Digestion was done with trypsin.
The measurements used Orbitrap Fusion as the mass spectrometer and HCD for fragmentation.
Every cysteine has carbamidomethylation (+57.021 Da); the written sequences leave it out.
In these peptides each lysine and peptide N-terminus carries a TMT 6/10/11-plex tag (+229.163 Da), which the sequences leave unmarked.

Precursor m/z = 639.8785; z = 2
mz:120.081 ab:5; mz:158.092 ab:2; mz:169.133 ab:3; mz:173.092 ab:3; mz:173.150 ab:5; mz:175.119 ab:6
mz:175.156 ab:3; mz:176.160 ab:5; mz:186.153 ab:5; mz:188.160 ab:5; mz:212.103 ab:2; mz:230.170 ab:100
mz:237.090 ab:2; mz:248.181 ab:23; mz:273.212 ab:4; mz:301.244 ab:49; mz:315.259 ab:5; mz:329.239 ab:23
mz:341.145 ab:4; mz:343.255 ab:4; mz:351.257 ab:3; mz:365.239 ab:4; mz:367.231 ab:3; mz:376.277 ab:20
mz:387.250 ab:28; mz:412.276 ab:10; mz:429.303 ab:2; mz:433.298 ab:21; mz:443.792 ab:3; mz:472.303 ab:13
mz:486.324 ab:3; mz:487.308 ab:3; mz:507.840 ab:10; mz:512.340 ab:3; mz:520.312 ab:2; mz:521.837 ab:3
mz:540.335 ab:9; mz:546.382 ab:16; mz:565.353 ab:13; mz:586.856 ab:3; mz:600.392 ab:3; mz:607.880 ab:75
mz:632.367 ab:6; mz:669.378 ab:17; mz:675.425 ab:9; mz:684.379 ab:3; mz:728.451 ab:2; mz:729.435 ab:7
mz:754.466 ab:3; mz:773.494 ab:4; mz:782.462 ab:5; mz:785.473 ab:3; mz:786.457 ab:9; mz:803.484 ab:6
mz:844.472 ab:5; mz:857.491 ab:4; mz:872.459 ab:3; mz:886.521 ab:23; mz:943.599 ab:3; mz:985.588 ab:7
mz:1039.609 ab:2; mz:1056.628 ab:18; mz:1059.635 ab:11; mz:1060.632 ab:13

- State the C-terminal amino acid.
  Lysine, symbol K.

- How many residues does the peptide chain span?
  A total of 7 residues.

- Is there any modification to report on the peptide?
  Yes, this peptide has oxidation on M2.

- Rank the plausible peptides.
  VM[Oxidation]QELGK [confident, 99%]

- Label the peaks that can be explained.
  376.277 [y(1)], 433.298 [y(2)], 546.382 [y(3)], 675.425 [y(4)], 803.484 [y(5)], 329.239 [b(1)], 785.473 [y(5)-H2O], 786.457 [y(5)-NH3], 886.521 [y(6)-CH4SO], 412.276 [b(2)-CH4SO], 540.335 [b(3)-CH4SO], 669.378 [b(4)-CH4SO], 782.462 [b(5)-CH4SO], 301.244 [a(1)], 607.880 [p-CH4SO^2+], 230.170 [cleaved tag]

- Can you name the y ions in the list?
  y1, y2, y3, y4 and y5.

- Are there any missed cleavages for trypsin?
  None.

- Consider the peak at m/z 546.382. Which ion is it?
  The signal at m/z 546.382 corresponds to y(3), namely the last 3 residues (LGK), charge 1+.

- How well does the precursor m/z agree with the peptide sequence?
  Referenced to the computed m/z of 639.8782, the error is +0.4 ppm.